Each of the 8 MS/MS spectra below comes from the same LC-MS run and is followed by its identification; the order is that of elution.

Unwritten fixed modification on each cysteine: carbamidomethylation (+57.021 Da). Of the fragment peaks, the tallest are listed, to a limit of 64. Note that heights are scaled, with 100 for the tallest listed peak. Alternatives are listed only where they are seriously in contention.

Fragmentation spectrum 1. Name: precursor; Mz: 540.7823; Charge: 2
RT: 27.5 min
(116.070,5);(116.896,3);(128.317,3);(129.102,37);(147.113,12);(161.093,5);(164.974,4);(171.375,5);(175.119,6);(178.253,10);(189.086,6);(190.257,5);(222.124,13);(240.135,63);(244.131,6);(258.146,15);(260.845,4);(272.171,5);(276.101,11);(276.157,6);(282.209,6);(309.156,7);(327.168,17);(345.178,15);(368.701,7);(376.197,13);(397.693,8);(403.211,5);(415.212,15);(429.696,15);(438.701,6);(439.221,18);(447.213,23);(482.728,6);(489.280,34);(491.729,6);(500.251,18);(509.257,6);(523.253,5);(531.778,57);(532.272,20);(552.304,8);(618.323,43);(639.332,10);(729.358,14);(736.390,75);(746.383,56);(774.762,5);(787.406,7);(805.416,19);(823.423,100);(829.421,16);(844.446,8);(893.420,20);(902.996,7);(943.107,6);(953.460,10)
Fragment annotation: y_1 = 147.113, y_2 = 276.157, y_3 = 439.221, y_4 = 552.304, y_5 = 639.332, y_6 = 736.390, y_6^2 = 368.701, y_7 = 823.423, b_2 = 258.146, b_3 = 345.178, b_7 = 805.416, b_7^2 = 403.211, y_1-H2O = 129.102, b_2-H2O = 240.135, b_3-H2O = 327.168, b_7-H2O = 787.406, precursor-H2O^2 = 531.778, precursor-NH3^2 = 532.272
Potential peptides:
  EKSPSLYEK (confident)
Elemental formula: C48H77N11O17; Monoisotopic mass: 1079.5499 Da; Organism: Caenorhabditis elegans
Likely co-fragmented peptide: STM(+15.99)QELNSR, charge 2, m/z 541.25; its peaks: y_1 = 175.119, b_2 = 189.086, y_3 = 376.197, y_4 = 489.280, y_5 = 618.323, y_6 = 746.383, y_7 = 893.420

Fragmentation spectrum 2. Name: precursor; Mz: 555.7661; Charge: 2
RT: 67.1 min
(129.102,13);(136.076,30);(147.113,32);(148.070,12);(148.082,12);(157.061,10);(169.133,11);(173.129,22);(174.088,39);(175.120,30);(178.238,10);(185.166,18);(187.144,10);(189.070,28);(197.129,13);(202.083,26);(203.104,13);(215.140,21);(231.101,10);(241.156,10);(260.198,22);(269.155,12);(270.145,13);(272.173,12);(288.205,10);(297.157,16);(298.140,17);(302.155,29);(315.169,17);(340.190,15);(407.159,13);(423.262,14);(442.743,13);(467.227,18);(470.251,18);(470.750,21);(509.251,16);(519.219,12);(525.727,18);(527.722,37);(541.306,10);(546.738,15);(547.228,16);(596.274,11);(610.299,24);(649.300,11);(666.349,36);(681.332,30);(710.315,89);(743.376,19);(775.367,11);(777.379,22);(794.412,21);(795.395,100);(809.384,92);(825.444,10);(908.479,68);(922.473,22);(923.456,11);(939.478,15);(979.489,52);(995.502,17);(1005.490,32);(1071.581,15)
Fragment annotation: y_1 = 175.120, y_3 = 467.227, y_4 = 596.274, y_5 = 710.315, y_6 = 809.384, y_7 = 922.473, y_8 = 979.489, b_2 = 189.070, b_3 = 302.155, int(NEY) = 407.159, Imm-Y = 136.076
Potential peptides:
  MGIVNEYER (confident)
Elemental formula: C47H75N13O16S; Monoisotopic mass: 1109.5175 Da; Organism: Caenorhabditis elegans
Likely co-fragmented peptide: NSLENEYLK, charge 2, m/z 555.28; its peaks: y_1 = 147.113, b_2 = 202.083, y_2 = 260.198, b_3 = 315.169, y_3 = 423.262, y_5 = 666.349, y_6 = 795.395, y_7 = 908.479

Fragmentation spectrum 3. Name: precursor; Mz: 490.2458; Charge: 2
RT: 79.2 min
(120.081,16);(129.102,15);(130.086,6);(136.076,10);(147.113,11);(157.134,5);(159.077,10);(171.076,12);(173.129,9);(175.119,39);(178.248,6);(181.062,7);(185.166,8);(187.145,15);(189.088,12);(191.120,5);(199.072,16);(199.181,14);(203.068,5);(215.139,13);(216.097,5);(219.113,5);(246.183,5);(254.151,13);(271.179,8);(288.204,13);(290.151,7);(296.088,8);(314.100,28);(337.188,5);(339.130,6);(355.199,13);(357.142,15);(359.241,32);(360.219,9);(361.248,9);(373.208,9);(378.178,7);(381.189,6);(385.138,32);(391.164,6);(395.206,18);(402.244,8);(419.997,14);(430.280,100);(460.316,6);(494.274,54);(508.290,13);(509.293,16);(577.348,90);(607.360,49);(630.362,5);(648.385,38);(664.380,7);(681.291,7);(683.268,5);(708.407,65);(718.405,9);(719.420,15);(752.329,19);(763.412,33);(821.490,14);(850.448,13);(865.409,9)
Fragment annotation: y_1 = 175.119, y_2 = 288.204, y_3 = 359.241, y_4 = 430.280, y_5 = 577.348, y_6 = 648.385, y_7 = 763.412, y_8 = 850.448, y_2-NH3 = 271.179, y_7-H2O^2 = 373.208, b_2-H2O = 199.072, b_3-H2O = 314.100, b_4-H2O = 385.138, a_2 = 189.088, int(AF-CO) = 191.120, int(SD) = 203.068, int(AF) = 219.113, int(AFA) = 290.151, Imm-F = 120.081
Potential peptides:
  ESDAFAALR (confident)
Elemental formula: C42H66N12O15; Monoisotopic mass: 978.4771 Da; Organism: Caenorhabditis elegans
Likely co-fragmented peptide: ASLTIVYGR, charge 2, m/z 490.28; its peaks: b_2 = 159.077, y_3 = 395.206, y_4 = 494.274, y_5 = 607.360, y_6 = 708.407, y_7 = 821.490

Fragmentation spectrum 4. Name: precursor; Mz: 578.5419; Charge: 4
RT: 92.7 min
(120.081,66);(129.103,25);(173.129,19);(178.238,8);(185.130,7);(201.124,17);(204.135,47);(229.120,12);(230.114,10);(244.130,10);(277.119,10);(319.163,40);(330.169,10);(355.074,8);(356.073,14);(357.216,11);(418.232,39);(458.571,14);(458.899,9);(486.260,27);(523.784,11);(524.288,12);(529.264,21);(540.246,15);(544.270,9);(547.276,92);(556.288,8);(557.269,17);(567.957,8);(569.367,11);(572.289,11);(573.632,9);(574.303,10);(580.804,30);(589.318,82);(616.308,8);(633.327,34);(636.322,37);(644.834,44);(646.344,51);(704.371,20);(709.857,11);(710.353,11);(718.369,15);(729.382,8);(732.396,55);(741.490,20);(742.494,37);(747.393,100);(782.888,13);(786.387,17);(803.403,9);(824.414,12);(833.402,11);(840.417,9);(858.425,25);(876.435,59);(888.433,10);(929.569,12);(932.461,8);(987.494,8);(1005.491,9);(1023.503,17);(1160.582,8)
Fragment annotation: y_2 = 204.135, y_3 = 319.163, y_4 = 418.232, y_5 = 547.276, y_6 = 646.344, y_7 = 747.393, y_8 = 876.435, y_9 = 1023.503, b_2 = 244.130, b_3 = 357.216, b_4 = 486.260, b_5 = 633.327, b_6 = 732.396, b_9^2 = 523.784, b_10^2 = 580.804, b_11^2 = 644.834, b_12^2 = 718.369, b_13^2 = 782.888, y_1-H2O = 129.103, y_5-H2O = 529.264, y_7-H2O = 729.382, y_8-H2O = 858.425, y_9-H2O = 1005.491, b_5-NH3 = 616.308, b_10-NH3^2 = 572.289, b_11-NH3^2 = 636.322, b_12-NH3^2 = 709.857, b_14-H2O^2 = 824.414, int(TV-CO) = 173.129, int(TV) = 201.124, int(DL) = 229.120, int(EF) = 277.119, int(ETV) = 330.169, Imm-F = 120.081, b_9^2 M+1 = 524.288, b_12-NH3^2 M+1 = 710.353
Potential peptides:
  KDLEFVKGENQFETVEVDGK (confident)
Elemental formula: C102H159N25O36; Monoisotopic mass: 2310.1380 Da; Organism: Caenorhabditis elegans

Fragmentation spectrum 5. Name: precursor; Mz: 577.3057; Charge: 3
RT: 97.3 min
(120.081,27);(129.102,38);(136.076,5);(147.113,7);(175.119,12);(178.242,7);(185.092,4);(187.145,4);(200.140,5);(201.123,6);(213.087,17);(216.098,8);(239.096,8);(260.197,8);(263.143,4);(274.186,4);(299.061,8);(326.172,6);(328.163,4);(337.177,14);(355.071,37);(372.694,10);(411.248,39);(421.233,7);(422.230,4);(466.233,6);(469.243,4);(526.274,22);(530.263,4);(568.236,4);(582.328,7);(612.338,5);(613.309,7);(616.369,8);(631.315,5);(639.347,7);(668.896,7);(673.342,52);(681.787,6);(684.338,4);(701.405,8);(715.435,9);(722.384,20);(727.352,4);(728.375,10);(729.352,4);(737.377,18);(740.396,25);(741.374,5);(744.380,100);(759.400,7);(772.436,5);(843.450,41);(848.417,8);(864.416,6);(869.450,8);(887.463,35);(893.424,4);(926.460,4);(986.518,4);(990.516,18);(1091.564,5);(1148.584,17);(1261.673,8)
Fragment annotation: y_1 = 175.119, y_2 = 274.186, y_3 = 411.248, y_4 = 526.274, y_5 = 673.342, y_5^2 = 337.177, y_6 = 744.380, y_6^2 = 372.694, y_7 = 843.450, y_7^2 = 422.230, y_8 = 990.516, y_9 = 1091.564, y_10 = 1148.584, y_11 = 1261.673, y_13^2 = 737.377, b_5 = 469.243, b_6 = 582.328, b_7 = 639.347, b_8 = 740.396, b_9 = 887.463, y_6-NH3 = 727.352, y_13-H2O^2 = 728.375, b_3-H2O^2 = 120.081, b_8-H2O = 722.384, b_9-H2O = 869.450, int(PD-CO) = 185.092, int(AK) = 200.140, int(PD) = 213.087, int(PDI) = 326.172
Potential peptides:
  GAKPDIGTFVAFDHVR (confident)
Elemental formula: C79H120N22O22; Monoisotopic mass: 1728.8948 Da; Organism: Caenorhabditis elegans

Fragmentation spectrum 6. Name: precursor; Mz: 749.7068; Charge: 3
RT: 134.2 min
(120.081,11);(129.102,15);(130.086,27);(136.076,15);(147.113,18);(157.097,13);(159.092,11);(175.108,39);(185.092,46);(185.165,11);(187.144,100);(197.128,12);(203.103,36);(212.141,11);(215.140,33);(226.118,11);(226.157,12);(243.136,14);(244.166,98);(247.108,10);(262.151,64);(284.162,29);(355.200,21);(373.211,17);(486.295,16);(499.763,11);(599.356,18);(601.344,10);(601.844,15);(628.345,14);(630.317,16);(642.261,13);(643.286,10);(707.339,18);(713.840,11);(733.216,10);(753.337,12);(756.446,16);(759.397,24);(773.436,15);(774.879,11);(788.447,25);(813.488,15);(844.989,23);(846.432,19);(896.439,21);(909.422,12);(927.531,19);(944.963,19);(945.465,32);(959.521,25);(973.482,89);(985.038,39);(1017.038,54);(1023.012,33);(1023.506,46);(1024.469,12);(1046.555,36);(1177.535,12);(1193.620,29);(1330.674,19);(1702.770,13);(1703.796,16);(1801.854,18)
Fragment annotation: y_1 = 147.113, y_2 = 244.166, y_3 = 373.211, y_4 = 486.295, y_7 = 773.436, y_8 = 959.521, y_9 = 1046.555, y_10 = 1193.620, y_11 = 1330.674, y_15^2 = 896.439, y_16^2 = 944.963, y_17^2 = 973.482, y_18^2 = 1023.012, b_2 = 203.103, y_1-H2O = 129.102, y_1-NH3 = 130.086, y_2-H2O = 226.157, y_3-H2O = 355.200, b_2-H2O = 185.092, b_3-H2O = 284.162, a_2 = 175.108, int(VG) = 157.097, int(IE-CO) = 215.140, int(IE) = 243.136, Imm-F = 120.081, Imm-W = 159.092, y_16^2 M+1 = 945.465, y_18^2 M+1 = 1023.506
Potential peptides:
  TTVGPNEFAHFSWSSIIEPK (confident)
Elemental formula: C104H151N25O31; Monoisotopic mass: 2246.1008 Da; Organism: Caenorhabditis elegans

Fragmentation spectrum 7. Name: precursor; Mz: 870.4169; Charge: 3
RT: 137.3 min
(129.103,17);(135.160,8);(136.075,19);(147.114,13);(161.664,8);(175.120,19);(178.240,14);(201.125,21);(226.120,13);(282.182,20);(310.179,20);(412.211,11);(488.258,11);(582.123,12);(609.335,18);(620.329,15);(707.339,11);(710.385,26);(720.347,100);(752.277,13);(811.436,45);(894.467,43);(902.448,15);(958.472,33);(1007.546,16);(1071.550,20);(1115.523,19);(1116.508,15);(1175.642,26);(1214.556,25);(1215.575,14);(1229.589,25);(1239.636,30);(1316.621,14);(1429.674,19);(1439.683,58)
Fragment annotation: y_1 = 175.120, y_5 = 609.335, y_6 = 710.385, y_7 = 811.436, y_8 = 958.472, y_9 = 1071.550, y_11 = 1239.636, y_11^2 = 620.329, y_8-CH4SO = 894.467, y_11-CH4SO = 1175.642, b_5-H2O = 488.258, int(PAL) = 282.182, Imm-Y = 136.075
Potential peptides:
  STGFLICNFQSDPALM(+15.99)TTTYAVR (probable)
Elemental formula: C114H177N29O37S2; Monoisotopic mass: 2608.2302 Da; Organism: Caenorhabditis elegans

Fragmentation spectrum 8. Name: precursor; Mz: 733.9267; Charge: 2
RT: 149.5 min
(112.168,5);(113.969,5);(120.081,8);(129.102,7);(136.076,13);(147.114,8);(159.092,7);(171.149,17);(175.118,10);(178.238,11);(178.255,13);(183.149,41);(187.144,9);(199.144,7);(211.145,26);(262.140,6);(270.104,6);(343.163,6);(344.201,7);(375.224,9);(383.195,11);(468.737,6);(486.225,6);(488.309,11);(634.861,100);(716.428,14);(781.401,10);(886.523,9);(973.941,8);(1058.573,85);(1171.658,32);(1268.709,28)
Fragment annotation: y_1 = 147.114, y_2 = 262.140, y_3 = 375.224, y_4 = 488.309, y_8 = 886.523, y_10 = 1058.573, y_11 = 1171.658, y_12 = 1268.709, y_12^2 = 634.861, b_2 = 199.144, y_1-H2O = 129.102, a_2 = 171.149, int(PL-CO) = 183.149, int(PL) = 211.145, int(GDAV) = 343.163, int(PLGD) = 383.195
Potential peptides:
  VVPLGDAVVELLDK (confident)
Elemental formula: C67H115N15O21; Monoisotopic mass: 1465.8392 Da; Organism: Caenorhabditis elegans

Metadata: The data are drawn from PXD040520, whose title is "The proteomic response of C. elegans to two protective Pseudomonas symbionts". The origin of the sample is Caenorhabditis elegans. The study asks how two protective Pseudomonas isolates from the natural C. elegans microbiota change the host proteome. Wild-type worms were raised on peptone-free medium plates with lawns of P. lurida MYb11, P. fluorescens MYb115 or the control E. coli OP50, and were harvested as young adults, with four biological replicates per diet. The sample: material: whole body; genotype: wild type; treatment: Escherichia coli OP50 (control); time: 12 h post L4 (young adult); medium: peptone-free medium plates. The protease used was trypsin. MS/MS on Orbitrap Fusion Lumos, fragmentation by HCD.